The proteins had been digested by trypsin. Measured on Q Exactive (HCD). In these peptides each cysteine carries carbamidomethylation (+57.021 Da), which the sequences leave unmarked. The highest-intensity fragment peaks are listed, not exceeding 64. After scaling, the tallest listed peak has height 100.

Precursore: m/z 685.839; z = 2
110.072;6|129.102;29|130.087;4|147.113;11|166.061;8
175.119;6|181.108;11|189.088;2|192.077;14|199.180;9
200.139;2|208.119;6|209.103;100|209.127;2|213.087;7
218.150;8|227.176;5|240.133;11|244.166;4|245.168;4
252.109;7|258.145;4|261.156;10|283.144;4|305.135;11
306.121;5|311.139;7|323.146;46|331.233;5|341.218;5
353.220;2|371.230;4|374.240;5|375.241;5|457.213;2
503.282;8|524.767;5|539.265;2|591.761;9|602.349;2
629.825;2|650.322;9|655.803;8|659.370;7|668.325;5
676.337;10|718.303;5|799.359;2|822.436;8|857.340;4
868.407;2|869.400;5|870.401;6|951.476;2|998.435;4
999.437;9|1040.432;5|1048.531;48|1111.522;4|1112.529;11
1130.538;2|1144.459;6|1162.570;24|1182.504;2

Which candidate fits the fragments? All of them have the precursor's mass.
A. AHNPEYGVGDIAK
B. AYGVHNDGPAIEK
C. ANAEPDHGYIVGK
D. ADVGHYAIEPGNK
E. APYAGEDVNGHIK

A fits best.

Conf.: 99%
Ion assignments: 110.072 (H immonium), 129.102 (y1-H2O), 130.087 (y1-NH3), 147.113 (y1), 181.108 (a2), 200.139 (y2-H2O), 209.103 (b2), 218.150 (y2), 252.109 (internal-HN), 305.135 (b3-H2O), 306.121 (b3-NH3), 323.146 (b3), 331.233 (y3), 503.282 (y5), 524.767 (y10++), 602.349 (y6), 650.322 (y12++), 659.370 (y7), 822.436 (y8), 951.476 (y9), 1040.432 (b10), 1048.531 (y10), 1162.570 (y11)